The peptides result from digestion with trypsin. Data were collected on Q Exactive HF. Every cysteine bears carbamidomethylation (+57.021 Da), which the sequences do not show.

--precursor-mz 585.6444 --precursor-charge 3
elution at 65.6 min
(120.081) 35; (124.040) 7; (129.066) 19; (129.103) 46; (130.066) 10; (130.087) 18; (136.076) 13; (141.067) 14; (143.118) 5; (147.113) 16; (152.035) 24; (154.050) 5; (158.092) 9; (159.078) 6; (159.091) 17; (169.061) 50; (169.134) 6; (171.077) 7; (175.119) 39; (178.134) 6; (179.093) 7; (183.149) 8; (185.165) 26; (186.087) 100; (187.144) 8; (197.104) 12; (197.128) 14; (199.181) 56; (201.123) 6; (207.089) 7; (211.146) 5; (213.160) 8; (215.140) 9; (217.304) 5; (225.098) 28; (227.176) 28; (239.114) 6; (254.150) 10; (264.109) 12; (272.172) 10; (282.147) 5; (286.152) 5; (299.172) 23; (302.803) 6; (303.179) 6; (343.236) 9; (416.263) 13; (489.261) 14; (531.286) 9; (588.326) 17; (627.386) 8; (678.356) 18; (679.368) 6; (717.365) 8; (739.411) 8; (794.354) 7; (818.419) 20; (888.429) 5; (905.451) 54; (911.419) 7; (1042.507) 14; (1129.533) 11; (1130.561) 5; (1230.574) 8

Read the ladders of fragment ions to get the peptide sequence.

The precursor appears at m/z 585.6444 with charge 3+; its neutral mass is 1753.911 Da.

Take water plus a proton (19.018) as the start and read the y series from the C-terminus:
y1 175.119: +156.101 = R
y2 303.179: +128.060 = Q
y3 489.261: +186.082 = W
y4 588.326: +99.065 = V
y5 717.365: +129.039 = E
y6 818.419: +101.054 = T
y7 905.451: +87.032 = S
y8 1042.507: +137.056 = H
y9 1129.533: +87.026 = S
y10 1230.574: +101.041 = T
Mass difference, last y ion to MH+: 524.34 = an open gap

From the N-terminus, the b series, with one proton (1.007) as its origin:
b2 186.087: +185.080 = possibly A + N, or G + Q
b3 299.172: +113.085 = L/I

Given the precursor mass, the b ion at 299.172 and the y ion at 1230.574 break bonds that are 226.18 apart: perhaps L/I + L/I

So far the sequence reads [gap 185.080]L[gap 226.18]TSHSTEVWQR, with masses in place of the unread parts. Leu and Ile weigh the same, so both are written L.

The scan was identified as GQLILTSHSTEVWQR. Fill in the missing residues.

185.080 Da is GQ, whose residues add up to 185.080.
226.18 Da is IL, whose residues add up to 226.168.
Peptide mass: 1753.911 Da (calculated).

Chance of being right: 99%
Interpreted peaks: {"a2": 158.092, "imm(W)": 159.091, "b2-NH3": 169.061, "y1": 175.119, "b2": 186.087, "int. LT-CO": 187.144, "int. SH-CO": 197.104, "int. LT-H2O": 197.128, "int. LI-CO": 199.181, "int. SH-H2O": 207.089, "int. LT": 215.140, "int. SH": 225.098, "int. LI": 227.176, "b3-NH3": 282.147, "y2-NH3": 286.152, "b3": 299.172, "y2": 303.179, "y3": 489.261, "y4": 588.326, "y5": 717.365, "y6": 818.419, "y7-NH3": 888.429, "y7": 905.451, "y8": 1042.507, "y9": 1129.533, "y10": 1230.574}